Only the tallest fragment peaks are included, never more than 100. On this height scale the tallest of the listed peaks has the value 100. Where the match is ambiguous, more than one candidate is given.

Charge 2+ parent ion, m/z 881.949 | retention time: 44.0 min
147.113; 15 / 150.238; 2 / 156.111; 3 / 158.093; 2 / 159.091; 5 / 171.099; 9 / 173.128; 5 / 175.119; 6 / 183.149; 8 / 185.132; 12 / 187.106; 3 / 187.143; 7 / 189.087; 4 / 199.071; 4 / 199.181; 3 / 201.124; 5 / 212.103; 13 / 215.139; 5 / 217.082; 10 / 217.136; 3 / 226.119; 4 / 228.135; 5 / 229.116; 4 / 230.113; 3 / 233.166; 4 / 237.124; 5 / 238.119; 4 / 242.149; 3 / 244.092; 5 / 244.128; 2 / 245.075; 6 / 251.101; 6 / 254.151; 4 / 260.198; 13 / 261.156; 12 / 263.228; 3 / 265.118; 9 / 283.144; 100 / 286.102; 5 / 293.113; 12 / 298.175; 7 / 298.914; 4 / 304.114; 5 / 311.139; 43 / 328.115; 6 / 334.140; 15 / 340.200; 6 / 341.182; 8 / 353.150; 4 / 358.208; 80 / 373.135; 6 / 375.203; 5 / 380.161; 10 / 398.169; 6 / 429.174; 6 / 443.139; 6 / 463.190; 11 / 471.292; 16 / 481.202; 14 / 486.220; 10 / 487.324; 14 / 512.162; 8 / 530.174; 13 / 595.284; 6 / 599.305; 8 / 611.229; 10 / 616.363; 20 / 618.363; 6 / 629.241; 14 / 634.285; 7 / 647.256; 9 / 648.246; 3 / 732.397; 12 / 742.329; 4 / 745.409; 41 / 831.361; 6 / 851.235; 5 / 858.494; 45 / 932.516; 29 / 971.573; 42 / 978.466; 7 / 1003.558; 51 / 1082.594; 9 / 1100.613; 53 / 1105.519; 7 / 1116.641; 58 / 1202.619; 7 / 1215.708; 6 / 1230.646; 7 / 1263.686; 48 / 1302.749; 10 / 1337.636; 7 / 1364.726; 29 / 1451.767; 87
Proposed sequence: EDTDSVLASLNFLPNK (confidence 99%)
Calculated mass: 1761.8785 Da; Intensity explained: 31%; Bonds covered: 12 of 15; Measured neutral mass: 1761.883 Da; Order not shown by the fragments: E1-D2, T3-D4, S9-L10
Labelled peaks: {"147.113": "y1", "261.156": "y2", "358.208": "y3", "471.292": "y4", "618.363": "y5", "732.397": "y6", "932.516": "y8", "1003.558": "y9", "1116.641": "y10", "1215.708": "y11", "1302.749": "y12", "245.075": "b2", "647.256": "b6", "831.361": "b8", "244.128": "y2-NH3", "340.200": "y3-H2O", "341.182": "y3-NH3", "328.115": "b3-H2O", "443.139": "b4-H2O", "530.174": "b5-H2O", "629.241": "b6-H2O", "742.329": "b7-H2O", "217.082": "a2", "286.102": "int TDS-H2O", "304.114": "int TDS", "375.203": "int LNF"}

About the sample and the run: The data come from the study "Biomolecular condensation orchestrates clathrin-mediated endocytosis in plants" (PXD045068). Biological source: Arabidopsis thaliana. Conditions of this sample: strain: PSB-D; material: cell suspension culture. The proteins had been digested by trypsin. The measurements were made on Q Exactive.